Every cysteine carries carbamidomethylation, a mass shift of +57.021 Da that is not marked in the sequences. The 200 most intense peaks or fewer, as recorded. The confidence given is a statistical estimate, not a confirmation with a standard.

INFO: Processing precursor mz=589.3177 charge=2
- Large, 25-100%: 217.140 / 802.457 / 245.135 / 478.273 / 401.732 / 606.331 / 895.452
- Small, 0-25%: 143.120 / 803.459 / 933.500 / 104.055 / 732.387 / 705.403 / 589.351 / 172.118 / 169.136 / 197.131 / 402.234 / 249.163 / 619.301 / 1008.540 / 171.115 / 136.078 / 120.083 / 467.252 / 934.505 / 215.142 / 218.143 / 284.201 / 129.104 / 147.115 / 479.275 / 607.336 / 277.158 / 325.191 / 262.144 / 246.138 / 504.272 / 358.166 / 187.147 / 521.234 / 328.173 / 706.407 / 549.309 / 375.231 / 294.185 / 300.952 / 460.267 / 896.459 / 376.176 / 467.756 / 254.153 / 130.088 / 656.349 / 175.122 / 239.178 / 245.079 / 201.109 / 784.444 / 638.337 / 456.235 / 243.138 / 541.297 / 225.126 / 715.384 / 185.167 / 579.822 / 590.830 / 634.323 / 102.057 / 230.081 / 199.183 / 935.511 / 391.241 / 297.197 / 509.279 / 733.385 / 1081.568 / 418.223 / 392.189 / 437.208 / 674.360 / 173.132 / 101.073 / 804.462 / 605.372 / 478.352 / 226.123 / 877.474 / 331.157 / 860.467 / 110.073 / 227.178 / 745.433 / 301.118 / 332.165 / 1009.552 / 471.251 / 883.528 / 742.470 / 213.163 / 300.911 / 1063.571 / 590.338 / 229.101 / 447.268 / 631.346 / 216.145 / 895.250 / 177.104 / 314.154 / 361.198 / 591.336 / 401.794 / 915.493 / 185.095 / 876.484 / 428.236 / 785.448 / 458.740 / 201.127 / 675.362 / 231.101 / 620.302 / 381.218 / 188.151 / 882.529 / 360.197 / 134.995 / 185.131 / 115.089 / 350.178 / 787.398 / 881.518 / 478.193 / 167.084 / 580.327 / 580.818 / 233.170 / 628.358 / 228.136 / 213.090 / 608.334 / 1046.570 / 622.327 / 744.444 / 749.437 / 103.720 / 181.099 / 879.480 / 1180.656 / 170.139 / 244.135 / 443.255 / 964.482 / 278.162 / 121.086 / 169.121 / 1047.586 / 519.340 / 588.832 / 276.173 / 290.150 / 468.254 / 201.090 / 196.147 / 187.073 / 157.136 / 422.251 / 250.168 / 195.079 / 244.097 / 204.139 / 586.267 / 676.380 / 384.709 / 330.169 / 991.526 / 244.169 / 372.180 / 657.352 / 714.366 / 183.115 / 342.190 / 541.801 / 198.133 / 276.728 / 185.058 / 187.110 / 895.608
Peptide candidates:
#1 MIMPVGAPSFK (99%)
Molecular formula: C54H88N12O13S2; Monoisotopic mass: 1176.6035 Da; Precursor error: +14.7 ppm; Intensity explained: 64%; Backbone bonds with an ion: 9 of 10; Peptide ends: one end was not made by the enzyme
Assigned peaks: 217.140 a2, 802.457 y8, 245.135 b2, 478.273 y4, 401.732 y8(2+), 606.331 y6, 803.459 y8 M+1, 933.500 y9, 104.055 immonium M, 705.403 y7, 169.136 internal PV-CO, 197.131 internal PV, 402.234 y8(2+) M+1, 120.083 immonium F, 467.252 y9(2+), 934.505 y9 M+1, 218.143 a2 M+1, 129.104 y1-H2O, 147.115 y1, 479.275 y4 M+1, 607.336 y6 M+1, 277.158 y2-NH3, 325.191 internal PVGA, 246.138 b2 M+1, 358.166 b3-H2O, 328.173 internal MPV, 706.407 y7 M+1, 549.309 y5, 294.185 y2, 460.267 y4-H2O, 376.176 b3, 467.756 y9(2+) M+1, 254.153 internal PVG, 130.088 y1-NH3, 784.444 y8-H2O, 935.511 y9 M+2, 509.279 internal PVGAPS, 804.462 y8 M+2, 226.123 internal GAP, 332.165 internal PSF, 314.154 internal PSF-H2O, 915.493 y9-H2O, 185.095 internal PS, 785.448 y8-H2O M+1, 458.740 y9-NH3(2+), 381.218 y3, 167.084 internal PS-H2O, 228.136 internal VGA, 608.334 y6 M+2, 170.139 internal PV-CO M+1, 278.162 y2-NH3 M+1, 121.086 immonium F M+1, 276.173 y2-H2O, 468.254 y9(2+) M+2, 342.190 internal IMP, 198.133 internal PV M+1

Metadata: Experimental condition: material: bacterial cells; medium: meat simulation medium; time: exponential growth phase. Protein digestion was performed with trypsin. The instrument was Q Exactive HF-X, and the fragmentation method was HCD.